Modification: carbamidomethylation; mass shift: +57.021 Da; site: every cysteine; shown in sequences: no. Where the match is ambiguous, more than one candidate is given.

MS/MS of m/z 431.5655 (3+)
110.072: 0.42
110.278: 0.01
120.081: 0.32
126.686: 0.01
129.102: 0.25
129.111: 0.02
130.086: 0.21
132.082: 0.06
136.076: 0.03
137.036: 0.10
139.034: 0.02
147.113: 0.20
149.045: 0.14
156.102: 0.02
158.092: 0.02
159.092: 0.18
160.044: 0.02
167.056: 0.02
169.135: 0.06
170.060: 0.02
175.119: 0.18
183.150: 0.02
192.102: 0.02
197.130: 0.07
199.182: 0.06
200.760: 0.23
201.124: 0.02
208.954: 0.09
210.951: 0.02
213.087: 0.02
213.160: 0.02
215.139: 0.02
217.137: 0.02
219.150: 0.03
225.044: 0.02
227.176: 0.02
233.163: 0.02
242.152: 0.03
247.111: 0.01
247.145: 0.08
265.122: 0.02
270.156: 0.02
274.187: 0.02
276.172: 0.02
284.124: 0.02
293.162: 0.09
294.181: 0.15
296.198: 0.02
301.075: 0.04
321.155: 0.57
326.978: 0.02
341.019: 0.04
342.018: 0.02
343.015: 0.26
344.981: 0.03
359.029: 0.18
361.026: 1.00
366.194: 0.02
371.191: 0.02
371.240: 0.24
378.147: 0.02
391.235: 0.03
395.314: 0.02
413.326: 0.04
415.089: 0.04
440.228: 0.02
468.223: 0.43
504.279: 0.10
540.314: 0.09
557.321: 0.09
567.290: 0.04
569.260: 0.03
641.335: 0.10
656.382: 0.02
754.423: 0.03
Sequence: YTMLQVWPVR (probable)
Mods: none; Chemical formula: C61H93N15O14S; Monoisotopic mass: 1291.6747 Da; Intensity explained: 12%; Backbone bonds with an ion: 6 of 9; Protein: H(+)-transporting two-sector ATPase (551093, A0A7M7II03); Organism: Apis mellifera; Precursor neutral mass: 1291.675 Da
Matched peaks:
175.119: y1
274.187: y2
371.240: y3
557.321: y4
656.382: y5
265.122: b2
158.092: y1-NH3
247.111: b2-H2O
378.147: b3-H2O
136.076: imm(Y)
159.092: imm(W)

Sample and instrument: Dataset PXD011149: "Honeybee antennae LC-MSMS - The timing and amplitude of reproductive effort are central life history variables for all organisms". Sample origin: Apis mellifera. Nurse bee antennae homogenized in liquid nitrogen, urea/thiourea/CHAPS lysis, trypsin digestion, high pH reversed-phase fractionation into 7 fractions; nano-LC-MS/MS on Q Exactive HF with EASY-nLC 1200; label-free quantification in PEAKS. Protein digestion was performed with trypsin.